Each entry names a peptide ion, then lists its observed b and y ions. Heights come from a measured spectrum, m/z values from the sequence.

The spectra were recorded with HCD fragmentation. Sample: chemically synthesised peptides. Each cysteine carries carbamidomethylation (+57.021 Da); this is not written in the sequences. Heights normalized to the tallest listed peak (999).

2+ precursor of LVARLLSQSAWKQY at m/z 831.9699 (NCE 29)
182.081 31 y1+
213.160 41 b2+
284.197 7 b3+
310.140 231 y2+
438.235 337 y3+
440.298 48 b4+
441.282 11 b8++
484.798 41 b9++
520.317 23 b10++
553.382 34 b5+
613.356 68 b11++
624.314 87 y4+
666.466 170 b6+
677.404 42 b12++
695.351 22 y5+
725.894 31 y12++
741.433 999 b13++
753.498 60 b7+
775.428 9 y13++
782.383 41 y6+
881.557 136 b8+
910.442 9 y7+
968.589 111 b9+
997.474 50 y8+
1039.626 660 b10+
1110.558 7 y9+
1223.642 9 y10+
1225.705 701 b11+
1353.800 367 b12+
1379.743 10 y11+
1450.780 8 y12+

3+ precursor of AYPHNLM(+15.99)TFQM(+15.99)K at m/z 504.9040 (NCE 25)
147.113 17 y1+
235.108 133 b2+
285.141 6 y4++
294.148 21 y2+
348.677 5 b6++
409.183 4 y6++
422.195 26 b7++
422.207 26 y3+
472.718 4 b8++
569.275 36 y4+
583.262 6 b5+
591.276 83 y9++
610.282 11 b10++
639.802 999 y10++
670.323 83 y5+
696.346 18 b6+
721.334 29 y11++
817.358 15 y6+
843.382 4 b7+
930.442 11 y7+
1044.485 47 y8+

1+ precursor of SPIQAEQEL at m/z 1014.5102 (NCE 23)
185.092 15 b2+
298.176 32 b3+
389.203 31 y3+
426.235 326 b4+
497.272 359 b5+
518.246 32 y4+
589.283 62 y5+
626.314 642 b6+
717.341 264 y6+
754.373 585 b7+
830.425 53 y7+
883.416 999 b8+
927.478 26 y8+